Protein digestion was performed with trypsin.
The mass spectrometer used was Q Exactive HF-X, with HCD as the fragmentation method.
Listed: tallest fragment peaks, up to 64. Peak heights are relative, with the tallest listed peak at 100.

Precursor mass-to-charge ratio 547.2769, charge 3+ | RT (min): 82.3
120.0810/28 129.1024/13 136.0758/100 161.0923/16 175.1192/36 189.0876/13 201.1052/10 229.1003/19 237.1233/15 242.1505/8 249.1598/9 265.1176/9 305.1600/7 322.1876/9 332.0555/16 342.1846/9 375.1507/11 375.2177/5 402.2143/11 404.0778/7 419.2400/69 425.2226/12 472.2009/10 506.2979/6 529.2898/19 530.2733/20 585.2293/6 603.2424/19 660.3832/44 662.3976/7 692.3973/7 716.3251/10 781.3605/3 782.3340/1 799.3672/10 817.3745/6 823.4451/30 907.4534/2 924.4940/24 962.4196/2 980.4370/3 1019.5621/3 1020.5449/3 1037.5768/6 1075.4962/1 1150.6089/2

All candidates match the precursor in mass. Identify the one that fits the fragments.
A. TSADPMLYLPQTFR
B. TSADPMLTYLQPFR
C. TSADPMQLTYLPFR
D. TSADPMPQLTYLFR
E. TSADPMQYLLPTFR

Answer: B

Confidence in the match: 0.99
What each peak is:
  136.0758 imm(Y)
  419.2400 y3
  660.3832 y5
  175.1192 y1
  823.4451 y6
  120.0810 imm(F)
  924.4940 y7
  530.2733 y4-NH3
  603.2424 b6
  229.1003 int. PM
  529.2898 y4-H2O
  161.0923 a2
  237.1233 int. TY-CO
  189.0876 b2
  375.1507 b4
  402.2143 y3-NH3
  201.1052 int. PM-CO
  716.3251 b7
  799.3672 b8-H2O
  472.2009 b5
  322.1876 y2
  265.1176 int. TY
  342.1846 int. PML
  242.1505 int. LQ
  305.1600 y2-NH3
  1037.5768 y8
  817.3745 b8
  585.2293 b6-H2O
  980.4370 b9
  1020.5449 y8-NH3
  1019.5621 y8-H2O
  962.4196 b9-H2O
  1150.6089 y9-H2O